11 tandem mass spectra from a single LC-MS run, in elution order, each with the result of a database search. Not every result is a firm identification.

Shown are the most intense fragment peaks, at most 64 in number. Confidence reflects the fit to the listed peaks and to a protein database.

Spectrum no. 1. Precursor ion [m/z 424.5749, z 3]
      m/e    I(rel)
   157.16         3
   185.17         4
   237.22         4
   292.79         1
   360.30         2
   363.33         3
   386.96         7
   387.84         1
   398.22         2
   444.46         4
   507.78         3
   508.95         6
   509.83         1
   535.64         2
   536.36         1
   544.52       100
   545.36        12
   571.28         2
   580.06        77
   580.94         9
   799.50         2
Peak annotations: y2 +K(+57.02)R 360.30; y3 2+ +I 237.22; y6 2+ +REE 444.46; y7 2+ +E 508.95; y8 2+ +A 544.52; y8 3+ 363.33; y9 2+ +A 580.06; y9 3+ 386.96; b2 +IA 185.17; b7 799.50
Proposed peptide: IAAEREEIK(+57.02)R
Confidence: uncertain, 55%
Other possibilities: IAAERE(+57.02)EIKR [outside chance, 10%]

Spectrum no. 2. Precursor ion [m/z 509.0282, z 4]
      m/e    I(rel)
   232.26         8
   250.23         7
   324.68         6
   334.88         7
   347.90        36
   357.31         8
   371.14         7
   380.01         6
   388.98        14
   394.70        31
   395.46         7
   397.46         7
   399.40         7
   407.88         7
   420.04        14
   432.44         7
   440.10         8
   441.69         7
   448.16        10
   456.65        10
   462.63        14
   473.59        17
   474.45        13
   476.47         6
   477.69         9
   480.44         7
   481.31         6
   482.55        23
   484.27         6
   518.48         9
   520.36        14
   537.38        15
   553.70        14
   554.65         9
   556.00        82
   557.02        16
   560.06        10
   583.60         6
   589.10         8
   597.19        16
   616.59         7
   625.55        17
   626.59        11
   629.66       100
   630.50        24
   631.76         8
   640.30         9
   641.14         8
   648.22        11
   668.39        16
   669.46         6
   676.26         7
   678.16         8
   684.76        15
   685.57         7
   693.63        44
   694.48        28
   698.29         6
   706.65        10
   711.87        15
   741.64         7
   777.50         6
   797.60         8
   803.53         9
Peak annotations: y4 597.19; y9 2+ 556.00; y11 2+ +QF 693.63; b3 +KVE 357.31; b4 +Y 520.36; b5 +Q 648.22; b5 2+ 324.68; b6 2+ +Q 388.98; y10 2+ or b15 3+ 629.66
Proposed peptide: KVEYQQFLDVVSQH(+57.02)KK
Confidence: uncertain, 55%
Other possibilities: KVEYQQFLDVVSQHK(+57.02)K [outside chance, 15%]

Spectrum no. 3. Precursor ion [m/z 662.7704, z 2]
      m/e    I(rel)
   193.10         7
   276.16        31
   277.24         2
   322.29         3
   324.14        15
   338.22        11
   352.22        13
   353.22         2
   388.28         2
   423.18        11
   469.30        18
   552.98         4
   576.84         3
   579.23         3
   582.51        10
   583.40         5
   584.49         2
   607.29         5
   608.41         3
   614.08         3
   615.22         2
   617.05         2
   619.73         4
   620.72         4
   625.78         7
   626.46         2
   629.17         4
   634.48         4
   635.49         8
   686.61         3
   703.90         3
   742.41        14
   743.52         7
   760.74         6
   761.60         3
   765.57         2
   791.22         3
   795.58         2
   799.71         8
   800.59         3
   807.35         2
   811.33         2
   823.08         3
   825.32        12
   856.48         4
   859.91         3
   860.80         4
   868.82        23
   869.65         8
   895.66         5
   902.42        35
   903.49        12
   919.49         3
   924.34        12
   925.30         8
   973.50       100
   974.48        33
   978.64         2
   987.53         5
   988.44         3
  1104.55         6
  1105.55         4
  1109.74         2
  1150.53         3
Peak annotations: nothing assigned
Proposed peptide: no reliable match

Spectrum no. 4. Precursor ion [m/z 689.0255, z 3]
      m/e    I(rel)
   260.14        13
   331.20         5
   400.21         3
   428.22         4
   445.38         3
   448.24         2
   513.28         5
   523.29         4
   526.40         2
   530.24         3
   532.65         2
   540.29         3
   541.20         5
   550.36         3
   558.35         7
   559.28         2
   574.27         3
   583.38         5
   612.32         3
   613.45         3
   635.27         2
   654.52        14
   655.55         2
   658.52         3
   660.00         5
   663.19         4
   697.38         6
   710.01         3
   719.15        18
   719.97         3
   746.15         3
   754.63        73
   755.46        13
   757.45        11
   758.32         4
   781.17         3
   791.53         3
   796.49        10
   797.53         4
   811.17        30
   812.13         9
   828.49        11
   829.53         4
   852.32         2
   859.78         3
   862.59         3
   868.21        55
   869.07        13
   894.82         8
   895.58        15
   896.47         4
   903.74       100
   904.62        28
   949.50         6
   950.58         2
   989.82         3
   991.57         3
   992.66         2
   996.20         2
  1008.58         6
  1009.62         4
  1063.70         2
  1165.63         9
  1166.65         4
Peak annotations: y4 526.40; y5 +G 583.38; y6 +N 697.38; y7 +V 796.49; y8 +V 895.58; y9 +I 1008.58; y12 2+ +ADI 654.52; y13 2+ +E 719.15; y14 2+ +A 754.63; y15 2+ +L 811.17; y16 2+ +N 868.21; b2 +SD(+57.02) 260.14; b3 +A 331.20; b5 +NL 558.35; b4-NH3 428.22; b5-H2O 540.29; b6-NH3 612.32; y17 2+ or b17 2+ 903.74; b5 13C 559.28; y7 13C 797.53; y8 13C 896.47; y9 13C 1009.62
Proposed peptide: SD(+57.02)ANLAEADIIVVNGHEIK
Confidence: favoured, 75%

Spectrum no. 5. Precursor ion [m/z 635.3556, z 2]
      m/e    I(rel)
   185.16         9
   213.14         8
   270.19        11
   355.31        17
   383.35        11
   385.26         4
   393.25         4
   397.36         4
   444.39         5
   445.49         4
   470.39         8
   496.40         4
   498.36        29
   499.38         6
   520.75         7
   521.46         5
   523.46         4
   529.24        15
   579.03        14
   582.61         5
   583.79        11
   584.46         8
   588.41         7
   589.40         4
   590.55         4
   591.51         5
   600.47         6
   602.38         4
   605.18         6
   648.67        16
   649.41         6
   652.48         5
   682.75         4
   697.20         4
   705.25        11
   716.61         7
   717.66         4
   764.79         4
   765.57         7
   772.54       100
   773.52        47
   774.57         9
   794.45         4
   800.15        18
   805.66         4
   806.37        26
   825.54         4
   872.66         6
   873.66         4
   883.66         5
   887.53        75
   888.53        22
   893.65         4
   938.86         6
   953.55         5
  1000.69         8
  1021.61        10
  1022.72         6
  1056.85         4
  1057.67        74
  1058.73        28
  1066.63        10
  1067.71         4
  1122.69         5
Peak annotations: nothing assigned
Proposed peptide: unassigned

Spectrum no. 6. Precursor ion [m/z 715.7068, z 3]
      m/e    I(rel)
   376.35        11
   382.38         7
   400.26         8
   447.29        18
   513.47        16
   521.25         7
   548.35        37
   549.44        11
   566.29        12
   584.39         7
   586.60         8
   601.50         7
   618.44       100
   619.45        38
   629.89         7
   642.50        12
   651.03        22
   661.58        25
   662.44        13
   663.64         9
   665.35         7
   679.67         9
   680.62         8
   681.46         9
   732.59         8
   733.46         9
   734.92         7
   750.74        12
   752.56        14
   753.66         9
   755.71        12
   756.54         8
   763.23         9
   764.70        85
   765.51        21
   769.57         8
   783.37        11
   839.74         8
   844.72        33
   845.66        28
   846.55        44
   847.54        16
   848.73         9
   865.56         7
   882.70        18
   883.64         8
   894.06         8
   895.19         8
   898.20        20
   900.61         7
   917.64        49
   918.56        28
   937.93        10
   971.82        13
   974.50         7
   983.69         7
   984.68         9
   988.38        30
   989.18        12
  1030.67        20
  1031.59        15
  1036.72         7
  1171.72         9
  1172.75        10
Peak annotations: y5 521.25; y6 +P 618.44; y9 +EQV 974.50; y14 2+ 763.23; y15 2+ +Y 844.72; y16 2+ +V 894.06; y17 2+ +S 937.93; y18 2+ +T 988.38; b11 1171.72; b11 2+ 586.60; b12 2+ +E 651.03; b14 2+ +QV 764.70; b17 2+ +PAV 898.20; b18 2+ +F 971.82; y6 13C 619.45
Proposed peptide: AVTSVYGHQDLEQVPAVFGK
Confidence: secure, 99%
Modified residues: none; Order not fixed by the main ion series: A1-V2, G7-L11, Q13-V14, A16-V17, G19-K20

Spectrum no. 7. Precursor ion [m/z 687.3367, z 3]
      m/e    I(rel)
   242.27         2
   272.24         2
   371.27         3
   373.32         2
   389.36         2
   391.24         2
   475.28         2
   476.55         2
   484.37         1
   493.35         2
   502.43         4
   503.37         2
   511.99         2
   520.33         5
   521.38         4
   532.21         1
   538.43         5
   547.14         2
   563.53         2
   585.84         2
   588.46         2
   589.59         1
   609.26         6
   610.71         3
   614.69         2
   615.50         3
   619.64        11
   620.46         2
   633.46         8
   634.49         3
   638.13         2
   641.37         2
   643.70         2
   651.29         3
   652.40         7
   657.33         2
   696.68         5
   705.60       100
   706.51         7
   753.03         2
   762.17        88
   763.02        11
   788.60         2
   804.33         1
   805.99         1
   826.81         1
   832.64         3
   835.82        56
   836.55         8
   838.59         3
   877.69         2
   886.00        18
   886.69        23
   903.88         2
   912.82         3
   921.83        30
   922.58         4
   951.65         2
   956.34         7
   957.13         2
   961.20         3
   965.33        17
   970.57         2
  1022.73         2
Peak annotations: y6 838.59; y7 +I 951.65; y10 2+ +N(+0.98)TA 619.64; y12 2+ +GN 705.60; y13 2+ +I 762.17; y14 2+ +F 835.82; y15 2+ +T 886.00; y16 2+ +A 921.83; y17 2+ +S 965.33; b4 391.24; b5 +F 538.43; b6 +I 651.29
Proposed peptide: MSATFIGNN(+0.98)TAIQEMFKR
Confidence: uncertain, 55%
Other possibilities: MSATFIGN(+0.98)NTAIQEMFKR [uncertain, 40%]

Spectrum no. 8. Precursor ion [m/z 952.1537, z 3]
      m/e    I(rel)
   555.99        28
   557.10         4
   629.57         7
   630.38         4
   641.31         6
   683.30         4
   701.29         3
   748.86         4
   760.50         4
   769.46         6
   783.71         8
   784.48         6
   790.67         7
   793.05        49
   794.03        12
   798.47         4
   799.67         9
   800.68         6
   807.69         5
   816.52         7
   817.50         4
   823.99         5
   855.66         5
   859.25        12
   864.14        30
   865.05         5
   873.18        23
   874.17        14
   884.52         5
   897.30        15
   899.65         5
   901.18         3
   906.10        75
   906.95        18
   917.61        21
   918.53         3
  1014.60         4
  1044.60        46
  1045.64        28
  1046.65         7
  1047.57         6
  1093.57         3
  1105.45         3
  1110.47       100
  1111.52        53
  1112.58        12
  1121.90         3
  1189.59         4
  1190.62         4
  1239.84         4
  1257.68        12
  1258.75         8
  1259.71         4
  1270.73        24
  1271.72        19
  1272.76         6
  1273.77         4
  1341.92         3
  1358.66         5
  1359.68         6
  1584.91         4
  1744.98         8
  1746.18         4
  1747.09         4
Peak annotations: b17 2+ 799.67; b19 2+ +PD 906.10; b24 2+ 1190.62; y7-H2O 769.46
Proposed peptide: GPGVDDTLSAAALLDMAPDQQKNALGER as its M+1 isotope
Confidence: outside chance, 35%

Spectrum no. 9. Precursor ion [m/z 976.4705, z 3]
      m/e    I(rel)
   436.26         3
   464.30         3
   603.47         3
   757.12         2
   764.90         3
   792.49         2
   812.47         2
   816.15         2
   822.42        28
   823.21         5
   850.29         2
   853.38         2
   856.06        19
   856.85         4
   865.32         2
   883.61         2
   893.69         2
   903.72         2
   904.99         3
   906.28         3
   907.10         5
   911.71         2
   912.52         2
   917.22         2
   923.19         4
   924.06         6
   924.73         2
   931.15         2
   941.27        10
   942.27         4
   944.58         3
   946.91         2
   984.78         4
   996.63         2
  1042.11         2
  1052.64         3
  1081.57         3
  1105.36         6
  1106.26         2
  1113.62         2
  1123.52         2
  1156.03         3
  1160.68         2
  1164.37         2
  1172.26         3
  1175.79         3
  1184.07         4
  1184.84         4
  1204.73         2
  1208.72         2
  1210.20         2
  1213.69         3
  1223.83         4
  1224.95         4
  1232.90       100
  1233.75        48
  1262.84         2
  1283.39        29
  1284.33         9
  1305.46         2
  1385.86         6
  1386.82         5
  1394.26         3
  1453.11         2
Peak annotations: y5 603.47; y7 +FD 865.32; y22 2+ 1184.07; y23 2+ +P 1232.90; y23 3+ 822.42; y24 2+ +T 1283.39; y24 3+ 856.06; b5 464.30
Proposed peptide: AAGYTPGTQIGVALDC(+57.02)ASSELFDE(+57.02)GGRK
Confidence: outside chance, 20%
Other possibilities: AAGYTPGTQIGVALDC(+57.02)ASSELFD(+57.02)EGGRK [outside chance, 10%]

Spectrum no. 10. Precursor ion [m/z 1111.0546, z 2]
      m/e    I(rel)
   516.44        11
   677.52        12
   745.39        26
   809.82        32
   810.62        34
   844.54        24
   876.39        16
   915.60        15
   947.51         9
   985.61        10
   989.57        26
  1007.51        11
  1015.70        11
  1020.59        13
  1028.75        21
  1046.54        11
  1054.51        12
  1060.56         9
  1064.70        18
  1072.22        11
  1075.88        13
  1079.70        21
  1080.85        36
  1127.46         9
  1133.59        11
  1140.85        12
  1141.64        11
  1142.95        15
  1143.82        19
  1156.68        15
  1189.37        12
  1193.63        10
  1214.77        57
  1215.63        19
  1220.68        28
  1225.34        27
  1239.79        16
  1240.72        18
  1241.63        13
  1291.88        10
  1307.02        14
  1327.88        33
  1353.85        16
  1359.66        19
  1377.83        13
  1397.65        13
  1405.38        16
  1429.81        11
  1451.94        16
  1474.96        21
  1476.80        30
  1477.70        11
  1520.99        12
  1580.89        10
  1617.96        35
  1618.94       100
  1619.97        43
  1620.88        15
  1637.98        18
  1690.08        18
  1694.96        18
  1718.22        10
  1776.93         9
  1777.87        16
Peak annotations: y5 516.44; y8 +GTA 745.39; y9 +V 844.54; y10 +A 915.60; y11 +L 1028.75; y12 +D 1143.82; y13 +A 1214.77; y14 +I 1327.88; y15 +F 1474.96; b9 1007.51; b11 +AD 1193.63; b13 +LA 1377.83; b14 +V 1476.80; b18 1776.93; b8-H2O 876.39; b9-H2O 989.57; b10-H2O 1060.56; b13-H2O 1359.66; y13 13C 1215.63; b14 13C 1477.70
Proposed peptide: SGETED(+57.02)AFIADLAVGTAAGQIK
Confidence: uncertain, 45%
Other possibilities: SGETE(+57.02)DAFIADLAVGTAAGQIK [outside chance, 15%]; SGE(+57.02)TEDAFIADLAVGTAAGQIK [outside chance, 15%]

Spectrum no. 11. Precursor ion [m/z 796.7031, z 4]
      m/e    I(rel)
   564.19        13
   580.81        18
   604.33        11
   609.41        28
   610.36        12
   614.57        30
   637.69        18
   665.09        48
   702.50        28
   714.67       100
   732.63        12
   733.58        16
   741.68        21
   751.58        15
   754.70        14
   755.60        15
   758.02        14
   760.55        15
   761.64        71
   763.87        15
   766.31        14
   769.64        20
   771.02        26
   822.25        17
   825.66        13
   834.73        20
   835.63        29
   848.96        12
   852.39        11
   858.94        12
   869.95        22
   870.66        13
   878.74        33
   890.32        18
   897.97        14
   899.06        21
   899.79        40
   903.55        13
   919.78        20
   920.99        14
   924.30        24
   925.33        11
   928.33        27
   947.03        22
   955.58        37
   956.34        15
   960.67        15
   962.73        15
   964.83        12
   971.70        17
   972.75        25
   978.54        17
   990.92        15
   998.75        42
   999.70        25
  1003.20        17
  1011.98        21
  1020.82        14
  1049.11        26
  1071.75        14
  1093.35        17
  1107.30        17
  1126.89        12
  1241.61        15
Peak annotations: y6 702.50; y9 +PAQ 998.75; y11 2+ +TK 614.57; y12 2+ +T 665.09; y13 2+ +V 714.67; y14 2+ +L 771.02; y16 2+ +QQ 899.06; y17 2+ +I 955.58; b10 2+ 580.81; b13 2+ +LIQ 758.02; b15 2+ +QL 878.74; b16 2+ +V 928.33; b17 2+ +T 978.54; b19 2+ +TK 1093.35; b20 3+ +P 761.64; y20 2+ or y10 1126.89; y9 13C 999.70
Proposed peptide: QHNIPELVNDLIQQLVTTKPAQPVAFLR as its M+1 isotope
Confidence: probable, 90%
Modified residues: none; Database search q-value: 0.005; Order not fixed by the main ion series: Q1-D10, T18-K19, A21-Q22, P23-R28

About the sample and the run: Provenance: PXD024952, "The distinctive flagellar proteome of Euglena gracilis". The sample material stems from Euglena gracilis. Conditions of this sample: strain: Z1; medium: Hutner's medium; material: flagellar fraction. Protein digestion was performed with trypsin. The instrument was LTQ Orbitrap Velos, and the fragmentation method was CID. MS2 resolution: low (0.5 m/z tolerance).